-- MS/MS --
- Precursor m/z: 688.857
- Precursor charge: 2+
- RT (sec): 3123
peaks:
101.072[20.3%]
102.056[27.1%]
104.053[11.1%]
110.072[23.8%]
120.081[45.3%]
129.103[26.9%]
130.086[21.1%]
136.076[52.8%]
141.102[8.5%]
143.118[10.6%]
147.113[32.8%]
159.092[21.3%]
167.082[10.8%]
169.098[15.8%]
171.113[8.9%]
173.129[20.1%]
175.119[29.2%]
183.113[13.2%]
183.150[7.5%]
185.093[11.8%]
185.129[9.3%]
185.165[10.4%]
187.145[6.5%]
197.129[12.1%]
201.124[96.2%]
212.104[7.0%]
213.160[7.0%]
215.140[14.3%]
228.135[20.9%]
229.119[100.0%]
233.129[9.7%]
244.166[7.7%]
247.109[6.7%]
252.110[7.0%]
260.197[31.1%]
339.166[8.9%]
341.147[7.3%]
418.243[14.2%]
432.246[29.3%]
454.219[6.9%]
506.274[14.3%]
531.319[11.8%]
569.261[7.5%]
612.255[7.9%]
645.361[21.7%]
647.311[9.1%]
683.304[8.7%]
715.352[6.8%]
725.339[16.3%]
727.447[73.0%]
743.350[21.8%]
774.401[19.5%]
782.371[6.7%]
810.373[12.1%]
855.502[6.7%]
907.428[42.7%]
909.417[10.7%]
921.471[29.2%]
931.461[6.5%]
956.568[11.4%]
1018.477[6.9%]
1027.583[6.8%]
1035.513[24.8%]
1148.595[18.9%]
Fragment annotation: {"147.113": "y1+ +K", "260.197": "y2+ +I", "432.246": "y4+ +GD", "531.319": "y5+ +V", "645.361": "y6+ +N", "774.401": "y7+ +E", "921.471": "y8+ +F", "1035.513": "y9+ +N", "1148.595": "y10+ +L", "229.119": "b2+ +VE", "129.103": "y1-H2O+", "130.086": "y1-NH3+", "1018.477": "y9-NH3+", "201.124": "a2+", "102.056": "immonium E", "120.081": "immonium F"}
Hits:
  VELNFENVGDIK (confidence 99%)
Monoisotopic mass: 1375.6983 Da
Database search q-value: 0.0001
Observed mass: 1375.699 Da
Residues the ladder does not order: V1-E2, G9-D10

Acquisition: Digestion enzyme: trypsin. For these spectra the fragmentation method was HCD.